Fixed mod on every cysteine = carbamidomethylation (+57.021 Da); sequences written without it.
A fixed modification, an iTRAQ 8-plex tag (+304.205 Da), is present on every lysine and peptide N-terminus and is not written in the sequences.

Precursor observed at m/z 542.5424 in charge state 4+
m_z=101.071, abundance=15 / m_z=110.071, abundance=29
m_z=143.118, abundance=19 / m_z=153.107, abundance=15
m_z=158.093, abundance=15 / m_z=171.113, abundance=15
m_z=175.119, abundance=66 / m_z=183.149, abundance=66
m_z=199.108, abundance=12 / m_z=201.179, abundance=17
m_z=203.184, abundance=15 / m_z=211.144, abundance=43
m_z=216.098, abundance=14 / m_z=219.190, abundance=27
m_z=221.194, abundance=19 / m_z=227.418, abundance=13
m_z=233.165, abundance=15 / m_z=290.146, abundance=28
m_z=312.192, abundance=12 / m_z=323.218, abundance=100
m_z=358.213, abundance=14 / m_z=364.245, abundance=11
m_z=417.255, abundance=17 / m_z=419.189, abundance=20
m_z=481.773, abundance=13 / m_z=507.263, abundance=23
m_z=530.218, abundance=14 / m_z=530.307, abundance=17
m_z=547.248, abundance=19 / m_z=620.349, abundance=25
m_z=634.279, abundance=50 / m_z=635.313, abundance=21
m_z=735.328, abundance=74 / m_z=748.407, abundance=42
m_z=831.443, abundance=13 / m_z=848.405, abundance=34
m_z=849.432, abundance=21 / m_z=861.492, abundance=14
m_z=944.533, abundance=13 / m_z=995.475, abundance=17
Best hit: LSDAGITPLFLTSQEDR, confident, 99%
PTMs: only the fixed ones
Chemical formula: C88[13C]7H155N24[15N]O32
Calculated mass: 2166.1475 Da
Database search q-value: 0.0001
Source protein: Collagen alpha-3(VI) chain (COL6A3, A0A452F573)
Species: Capra hircus
Precursor neutral mass: 2166.140 Da
Order not fixed by the main ion series: L1-D3, A4-G5, T7-L9
Peak assignments: 175.119 -> y1 | 290.146 -> y2 | 419.189 -> y3 | 547.248 -> y4 | 634.279 -> y5 | 735.328 -> y6 | 848.405 -> y7 | 995.475 -> y8 | 620.349 -> b3 | 748.407 -> b5 | 861.492 -> b6 | 158.093 -> y1-NH3 | 530.218 -> y4-NH3 | 944.533 -> b7-H2O | 143.118 -> internal GI-CO | 171.113 -> internal GI | 183.149 -> internal PL-CO | 199.108 -> internal TP | 211.144 -> internal PL | 216.098 -> internal SQ | 312.192 -> internal ITP | 358.213 -> internal PLF | 101.071 -> Q immonium

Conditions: Sample origin: Capra hircus. Sample conditions: strain: Anhui white goat; material: ovary; itraq mix: prepubertal and pubertal ovaries. Proteolytic enzyme: trypsin. Spectra were acquired on Q Exactive HF.